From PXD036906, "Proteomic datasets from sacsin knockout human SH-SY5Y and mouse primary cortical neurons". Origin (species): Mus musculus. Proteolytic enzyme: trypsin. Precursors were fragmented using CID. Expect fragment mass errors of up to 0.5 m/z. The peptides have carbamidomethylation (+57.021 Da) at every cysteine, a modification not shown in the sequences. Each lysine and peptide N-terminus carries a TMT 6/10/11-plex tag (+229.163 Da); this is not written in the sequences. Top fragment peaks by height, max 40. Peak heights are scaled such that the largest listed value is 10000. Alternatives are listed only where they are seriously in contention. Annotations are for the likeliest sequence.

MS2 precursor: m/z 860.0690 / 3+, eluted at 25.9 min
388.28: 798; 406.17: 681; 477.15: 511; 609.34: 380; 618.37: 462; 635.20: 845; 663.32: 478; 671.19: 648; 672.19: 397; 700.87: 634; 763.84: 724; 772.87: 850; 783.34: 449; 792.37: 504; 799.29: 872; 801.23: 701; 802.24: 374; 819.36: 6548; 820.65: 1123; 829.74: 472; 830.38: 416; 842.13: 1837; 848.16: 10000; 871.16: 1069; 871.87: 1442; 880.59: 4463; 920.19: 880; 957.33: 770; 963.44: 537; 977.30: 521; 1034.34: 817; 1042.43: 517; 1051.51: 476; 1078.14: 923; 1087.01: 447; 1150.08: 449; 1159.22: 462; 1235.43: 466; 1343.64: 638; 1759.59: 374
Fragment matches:
b2	388.28
y4	406.17
y5	477.15
y15-18^2	609.34
y7	635.20
b5	671.19
b14^2	700.87
b16-18^2	763.84
b16^2	772.87
b17-18^2	792.37
b6	799.29
y9	819.36
b18-18^2	820.65
b18^2	829.74
b19-18^2	871.16
b19^2	880.59
y10	920.19
b8	957.33
b21-18^2	963.44
y11	977.30
y12	1034.34
b23-18^2	1042.43
b23^2	1051.51
b24-18^2	1078.14
b26-18^2	1150.08
b26^2	1159.22
y15	1235.43
b13	1343.64
b19	1759.59
What it could be:
  ASPGEQGTGGGSQGGSGGTPSGTAGSSR, fairly high, 90%
Mass error: -0.1 ppm; Bond coverage: 14 of 27; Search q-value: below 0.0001; Species: Mus musculus; Order not fixed by the main ion series: A1-S2, P3-E5, G7-T8, G9-Q13, G15-S16, P20-S21, G22-T23, G25-S26, S27-R28